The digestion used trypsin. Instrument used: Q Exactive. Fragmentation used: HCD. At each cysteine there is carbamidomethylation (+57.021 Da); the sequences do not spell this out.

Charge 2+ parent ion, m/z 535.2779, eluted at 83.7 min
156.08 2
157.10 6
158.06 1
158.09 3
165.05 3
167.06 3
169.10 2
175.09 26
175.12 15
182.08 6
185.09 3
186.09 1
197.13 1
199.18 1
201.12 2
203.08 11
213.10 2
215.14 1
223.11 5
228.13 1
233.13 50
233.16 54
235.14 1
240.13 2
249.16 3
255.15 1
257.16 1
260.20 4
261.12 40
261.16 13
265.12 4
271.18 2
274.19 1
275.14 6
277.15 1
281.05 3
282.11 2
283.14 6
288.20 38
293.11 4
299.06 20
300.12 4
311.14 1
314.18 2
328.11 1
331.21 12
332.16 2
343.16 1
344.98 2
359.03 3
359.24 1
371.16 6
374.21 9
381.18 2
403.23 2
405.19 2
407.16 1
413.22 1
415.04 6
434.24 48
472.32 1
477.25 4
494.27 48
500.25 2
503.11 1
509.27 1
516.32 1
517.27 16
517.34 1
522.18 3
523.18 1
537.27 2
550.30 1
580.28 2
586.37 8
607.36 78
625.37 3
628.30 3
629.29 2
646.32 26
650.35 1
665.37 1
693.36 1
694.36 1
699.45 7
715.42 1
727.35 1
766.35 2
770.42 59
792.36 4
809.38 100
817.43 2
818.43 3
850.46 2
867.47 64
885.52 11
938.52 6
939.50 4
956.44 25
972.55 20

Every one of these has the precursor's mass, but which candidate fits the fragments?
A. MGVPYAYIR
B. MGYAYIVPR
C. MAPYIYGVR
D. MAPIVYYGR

C
b and y ions matched: 3 for A, 2 for B, 10 for C and 7 for D.

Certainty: 99%
Interpreted peaks:
175.12 → y1
274.19 → y2
331.21 → y3
494.27 → y4
607.36 → y5
770.42 → y6
867.47 → y7
434.24 → y7^2
938.52 → y8
203.08 → b2
158.09 → y1-NH3
257.16 → y2-NH3
314.18 → y3-NH3
477.25 → y4-NH3
175.09 → a2
332.16 → internal APY
374.21 → internal PYI
537.27 → internal PYIY
693.36 → internal PYIYGV